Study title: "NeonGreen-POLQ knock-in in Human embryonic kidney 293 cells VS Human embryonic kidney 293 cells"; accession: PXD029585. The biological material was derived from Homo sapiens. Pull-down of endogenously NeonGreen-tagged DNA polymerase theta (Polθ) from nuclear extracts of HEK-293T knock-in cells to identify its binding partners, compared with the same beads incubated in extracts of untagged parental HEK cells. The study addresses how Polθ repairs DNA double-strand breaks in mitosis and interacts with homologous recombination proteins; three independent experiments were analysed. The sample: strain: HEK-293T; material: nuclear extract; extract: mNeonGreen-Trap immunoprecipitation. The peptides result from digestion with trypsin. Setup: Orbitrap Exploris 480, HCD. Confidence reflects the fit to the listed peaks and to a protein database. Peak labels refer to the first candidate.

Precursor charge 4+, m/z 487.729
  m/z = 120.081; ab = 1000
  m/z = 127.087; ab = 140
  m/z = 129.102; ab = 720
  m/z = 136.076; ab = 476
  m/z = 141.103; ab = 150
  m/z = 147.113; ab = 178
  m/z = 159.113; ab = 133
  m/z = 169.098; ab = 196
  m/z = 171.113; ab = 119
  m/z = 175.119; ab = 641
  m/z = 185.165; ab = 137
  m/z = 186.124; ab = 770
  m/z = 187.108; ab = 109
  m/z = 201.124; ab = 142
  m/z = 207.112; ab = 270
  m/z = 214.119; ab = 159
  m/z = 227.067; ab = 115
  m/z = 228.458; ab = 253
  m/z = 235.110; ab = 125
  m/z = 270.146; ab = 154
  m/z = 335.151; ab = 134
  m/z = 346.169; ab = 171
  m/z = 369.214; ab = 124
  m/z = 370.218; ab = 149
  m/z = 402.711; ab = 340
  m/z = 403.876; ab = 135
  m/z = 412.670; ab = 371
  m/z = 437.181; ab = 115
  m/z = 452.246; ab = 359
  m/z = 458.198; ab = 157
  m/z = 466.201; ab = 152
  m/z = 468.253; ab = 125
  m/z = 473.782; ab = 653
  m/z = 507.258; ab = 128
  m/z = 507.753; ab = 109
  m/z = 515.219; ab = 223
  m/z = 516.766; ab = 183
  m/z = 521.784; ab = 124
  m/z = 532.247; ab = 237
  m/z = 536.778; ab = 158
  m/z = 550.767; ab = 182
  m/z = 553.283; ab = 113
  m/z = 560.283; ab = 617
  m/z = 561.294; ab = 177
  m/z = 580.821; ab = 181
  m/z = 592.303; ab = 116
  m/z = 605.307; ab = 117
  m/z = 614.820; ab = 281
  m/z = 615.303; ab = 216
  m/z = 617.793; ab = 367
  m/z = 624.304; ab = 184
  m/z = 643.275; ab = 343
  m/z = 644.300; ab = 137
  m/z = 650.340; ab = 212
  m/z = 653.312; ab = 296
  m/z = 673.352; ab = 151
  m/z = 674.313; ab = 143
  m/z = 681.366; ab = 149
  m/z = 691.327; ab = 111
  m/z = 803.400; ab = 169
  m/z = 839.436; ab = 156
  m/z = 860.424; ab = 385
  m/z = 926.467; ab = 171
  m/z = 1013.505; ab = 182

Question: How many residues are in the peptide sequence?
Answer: It has 18 residues.

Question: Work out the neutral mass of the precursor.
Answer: Subtract 1.00728 from the m/z and multiply the result by 4: 1946.887 Da.

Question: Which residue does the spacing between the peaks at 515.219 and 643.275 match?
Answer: The gap is 128.056, which matches glutamine (Q), residue mass 128.059.

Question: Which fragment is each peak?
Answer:
175.119	y1 +R
691.327	y6
346.169	y6(2+)
402.711	y7(2+) +L
452.246	y8(2+) +V
516.766	y9(2+) +E
560.283	y10(2+) +S
617.793	y11(2+) +D
653.312	y12(2+) +A
458.198	b4
515.219	b5 +G
643.275	b6 +Q
674.313	y6-NH3
507.753	y9-H2O(2+)
644.300	y12-H2O(2+)

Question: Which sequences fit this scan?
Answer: ARDDGQADSEVLGECARR, 0.99
Probable co-eluting peptide: NVFSSSGTSFSGRK [z=3] - y1 147.113, b2 214.119, y6 681.366, y8 839.436, y9 926.467, y10 1013.505